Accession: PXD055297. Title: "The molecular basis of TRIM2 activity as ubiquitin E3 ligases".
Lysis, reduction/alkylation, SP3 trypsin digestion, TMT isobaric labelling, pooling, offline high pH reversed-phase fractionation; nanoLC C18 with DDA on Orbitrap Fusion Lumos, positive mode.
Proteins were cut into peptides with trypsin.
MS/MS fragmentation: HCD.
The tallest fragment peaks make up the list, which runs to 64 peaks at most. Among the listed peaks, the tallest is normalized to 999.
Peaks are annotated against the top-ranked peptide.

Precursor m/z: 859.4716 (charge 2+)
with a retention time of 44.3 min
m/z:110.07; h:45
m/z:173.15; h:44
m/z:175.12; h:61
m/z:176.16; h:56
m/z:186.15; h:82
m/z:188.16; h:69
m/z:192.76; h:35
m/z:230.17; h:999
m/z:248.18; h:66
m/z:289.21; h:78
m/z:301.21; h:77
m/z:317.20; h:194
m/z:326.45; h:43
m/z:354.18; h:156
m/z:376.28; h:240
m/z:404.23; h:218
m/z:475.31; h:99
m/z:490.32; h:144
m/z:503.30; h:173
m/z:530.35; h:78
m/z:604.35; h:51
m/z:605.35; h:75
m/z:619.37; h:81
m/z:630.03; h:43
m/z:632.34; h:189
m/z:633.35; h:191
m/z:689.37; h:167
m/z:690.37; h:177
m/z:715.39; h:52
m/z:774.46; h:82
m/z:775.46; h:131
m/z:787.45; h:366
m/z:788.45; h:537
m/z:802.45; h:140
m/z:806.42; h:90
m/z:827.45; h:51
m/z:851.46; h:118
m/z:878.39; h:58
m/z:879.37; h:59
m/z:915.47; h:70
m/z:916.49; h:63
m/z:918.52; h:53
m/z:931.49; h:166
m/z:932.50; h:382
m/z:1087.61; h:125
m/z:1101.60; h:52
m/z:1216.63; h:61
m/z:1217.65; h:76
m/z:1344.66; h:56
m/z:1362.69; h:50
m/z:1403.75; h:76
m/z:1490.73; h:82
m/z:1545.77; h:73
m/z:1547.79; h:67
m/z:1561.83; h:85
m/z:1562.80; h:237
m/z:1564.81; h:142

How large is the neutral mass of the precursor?
1716.929 Da, i.e. (m/z − 1.00728) × 2.

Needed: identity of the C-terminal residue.
K (lysine).

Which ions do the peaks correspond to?
230.17 cleaved tag, 787.45 y5, 376.28 y1, 404.23 b2, 317.20 b1, 632.34 b4, 503.30 b3, 689.37 b5, 931.49 b7, 490.32 y2, 802.45 b6, 475.31 a3, 619.37 y3, 289.21 a1, 916.49 y6, 604.35 a4

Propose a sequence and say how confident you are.
[TMT6plex]-SSVEGLEPAENK[TMT6plex]
Posterior probability: 0.99

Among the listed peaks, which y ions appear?
y1, y2, y3, y5 and y6.

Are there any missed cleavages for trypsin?
No missed cleavages.

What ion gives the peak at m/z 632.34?
m/z 632.34 represents b4, namely the first 4 residues (SSVE), charge 1+.

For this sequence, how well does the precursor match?
The theoretical m/z is 859.4723, which gives an error of -0.8 ppm.